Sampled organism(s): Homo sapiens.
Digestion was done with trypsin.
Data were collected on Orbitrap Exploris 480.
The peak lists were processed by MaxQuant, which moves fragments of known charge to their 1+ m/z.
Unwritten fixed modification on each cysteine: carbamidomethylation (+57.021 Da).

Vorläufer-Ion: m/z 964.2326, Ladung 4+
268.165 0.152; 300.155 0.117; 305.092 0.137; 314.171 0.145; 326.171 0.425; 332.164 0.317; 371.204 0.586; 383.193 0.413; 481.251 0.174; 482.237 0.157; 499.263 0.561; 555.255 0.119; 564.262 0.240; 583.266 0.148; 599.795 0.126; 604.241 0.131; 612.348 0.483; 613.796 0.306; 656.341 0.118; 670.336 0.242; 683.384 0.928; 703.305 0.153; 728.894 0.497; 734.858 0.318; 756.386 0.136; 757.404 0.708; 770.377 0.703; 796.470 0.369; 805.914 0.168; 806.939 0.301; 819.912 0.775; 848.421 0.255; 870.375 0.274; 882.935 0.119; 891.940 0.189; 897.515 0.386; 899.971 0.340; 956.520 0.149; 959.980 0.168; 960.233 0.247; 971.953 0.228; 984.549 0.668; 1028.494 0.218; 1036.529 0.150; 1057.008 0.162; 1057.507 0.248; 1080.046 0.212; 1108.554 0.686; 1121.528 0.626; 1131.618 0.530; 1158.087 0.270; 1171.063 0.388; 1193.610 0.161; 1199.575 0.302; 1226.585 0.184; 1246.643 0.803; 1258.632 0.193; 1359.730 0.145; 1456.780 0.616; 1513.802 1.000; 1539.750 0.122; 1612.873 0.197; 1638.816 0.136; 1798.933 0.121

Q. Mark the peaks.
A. 268.17 -> b3-CH4SO+; 300.16 -> internal EAV; 305.09 -> internal GSC; 314.17 -> internal LEA; 326.17 -> internal PID; 332.16 -> b3+; 371.20 -> y3+; 383.19 -> internal EVGP; 481.25 -> y4-H2O+; 482.24 -> y4-NH3+; 499.26 -> y4+; 555.26 -> b10-H2O++; 564.26 -> b10++; 583.27 -> b5+; 612.35 -> y5+; 613.80 -> b11++; 670.34 -> b12++; 683.38 -> y6+; 728.89 -> y13++; 734.86 -> b13++; 757.40 -> y14++; 770.38 -> b14++; 796.47 -> y7+; 806.94 -> y15++; 819.91 -> b15++; 848.42 -> b16++; 870.38 -> b8+; 882.94 -> b17-H2O++; 891.94 -> b17++; 897.52 -> y8+; 899.97 -> y17++; 956.52 -> y18++; 959.98 -> precursor-NH3++++; 960.23 -> precursor-NH3++++ isotope; 971.95 -> b18++; 984.55 -> y9+; 1028.49 -> b19++; 1036.53 -> y19++; 1057.01 -> b20++; 1057.51 -> b20++ isotope; 1080.05 -> y20++; 1108.55 -> y21++; 1121.53 -> b21++; 1131.62 -> y10+; 1158.09 -> y22++; 1171.06 -> b22++; 1193.61 -> y23++; 1199.58 -> b23++; 1226.59 -> b11+; 1246.64 -> y11+; 1359.73 -> y12+; 1456.78 -> y13+; 1513.80 -> y14+; 1539.75 -> b14+; 1612.87 -> y15+; 1638.82 -> b15+; 1798.93 -> y17+

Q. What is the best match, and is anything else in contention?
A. M(+15.99)AINHTGEKEVLEAVGSCLGEVGPIDFSTIAIQHSK
Chance of being right: 0.99

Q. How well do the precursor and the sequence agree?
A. The expected m/z is 964.2329, making the error -0.3 ppm.

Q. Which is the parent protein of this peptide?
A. Serine-protein kinase ATM (ATM, Q13315), residues 1657 to 1692.

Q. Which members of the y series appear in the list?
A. y3, y4, y5, y6, y7, y8, y9, y10, y11, y12, y13, y14, y15, y17, y18, y19, y20, y21, y22 and y23.